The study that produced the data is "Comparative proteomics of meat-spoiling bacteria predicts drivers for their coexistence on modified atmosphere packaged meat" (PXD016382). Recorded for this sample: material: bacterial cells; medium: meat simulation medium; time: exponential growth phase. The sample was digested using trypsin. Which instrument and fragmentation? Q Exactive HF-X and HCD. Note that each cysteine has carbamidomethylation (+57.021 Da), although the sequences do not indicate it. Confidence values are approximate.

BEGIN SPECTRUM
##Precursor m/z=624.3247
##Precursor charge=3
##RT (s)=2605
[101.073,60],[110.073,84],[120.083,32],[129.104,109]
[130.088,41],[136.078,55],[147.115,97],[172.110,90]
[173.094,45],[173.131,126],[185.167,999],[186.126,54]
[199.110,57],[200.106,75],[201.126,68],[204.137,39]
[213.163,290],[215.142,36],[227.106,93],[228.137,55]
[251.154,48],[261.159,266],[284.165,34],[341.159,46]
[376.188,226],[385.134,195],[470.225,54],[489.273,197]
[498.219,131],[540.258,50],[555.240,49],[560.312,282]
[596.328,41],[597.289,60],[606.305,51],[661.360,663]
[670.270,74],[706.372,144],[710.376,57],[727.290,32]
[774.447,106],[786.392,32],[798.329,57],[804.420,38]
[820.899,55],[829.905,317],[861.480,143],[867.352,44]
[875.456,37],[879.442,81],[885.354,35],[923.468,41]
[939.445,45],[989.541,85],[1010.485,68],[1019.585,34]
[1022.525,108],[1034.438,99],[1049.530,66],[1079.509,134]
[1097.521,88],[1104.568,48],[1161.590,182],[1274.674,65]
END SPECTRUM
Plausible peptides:
#1 LVSCHLGN[Deamidated]GASITAIDGGK - 99%
Modified residues: deamidation on N8; Theoretical neutral mass: 1869.9255 Da; Precursor mass error: +14.3 ppm; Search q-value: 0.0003; Protein match: Acetate kinase (ackA, A0AAW9K028); Species: Carnobacterium maltaromaticum; Precursor neutral mass: 1869.952 Da
Assignments: y1 147.115; y2 204.137; y3 261.159; y4 376.188; y5 489.273; y6 560.312; y7 661.360; y8 774.447; y9 861.480; y11 989.541; y12 1104.568; y13 1161.590; y14 1274.674; y15^2 706.372; y16^2 786.392; y17^2 829.905; y18^2 879.442; b2 213.163; b5 597.289; b6 710.376; b9 939.445; b9^2 470.225; b10 1010.485; b11 1097.521; y1-H2O 129.104; y1-NH3 130.088; y2-H2O 186.126; y17-H2O^2 820.899; b11-H2O 1079.509; b11-H2O^2 540.258; a2 185.167; int(TA) 173.094; int(SI-CO) 173.131; int(SI) 201.126; int(IT) 215.142; int(HL) 251.154; int(SCH) 385.134; int(SCHL) 498.219; imm. H 110.073